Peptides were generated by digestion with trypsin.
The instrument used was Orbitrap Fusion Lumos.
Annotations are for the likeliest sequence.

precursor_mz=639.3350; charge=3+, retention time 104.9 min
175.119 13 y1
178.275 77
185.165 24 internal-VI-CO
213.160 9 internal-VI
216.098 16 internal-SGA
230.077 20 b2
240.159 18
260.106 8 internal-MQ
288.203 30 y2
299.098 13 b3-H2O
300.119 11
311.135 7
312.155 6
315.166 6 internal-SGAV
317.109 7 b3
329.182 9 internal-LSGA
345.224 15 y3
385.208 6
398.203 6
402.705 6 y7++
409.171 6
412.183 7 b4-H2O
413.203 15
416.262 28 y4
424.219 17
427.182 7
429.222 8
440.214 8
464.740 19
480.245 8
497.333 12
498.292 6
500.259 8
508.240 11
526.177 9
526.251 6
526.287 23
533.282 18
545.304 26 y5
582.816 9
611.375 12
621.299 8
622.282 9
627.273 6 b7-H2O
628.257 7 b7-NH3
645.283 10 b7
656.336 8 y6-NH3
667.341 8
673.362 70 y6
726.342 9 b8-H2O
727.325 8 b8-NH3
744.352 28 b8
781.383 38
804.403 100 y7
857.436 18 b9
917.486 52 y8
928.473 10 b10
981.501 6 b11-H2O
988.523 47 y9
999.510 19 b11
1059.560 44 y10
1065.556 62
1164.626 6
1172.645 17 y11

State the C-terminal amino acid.
That is arginine (R).

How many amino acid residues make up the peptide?
It contains 19 residues.

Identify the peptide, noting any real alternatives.
NDSLSGAVIAAIMQEAGLR - near certain, 99%

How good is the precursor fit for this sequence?
Referenced to the computed m/z of 639.3350, the error is -0.1 ppm.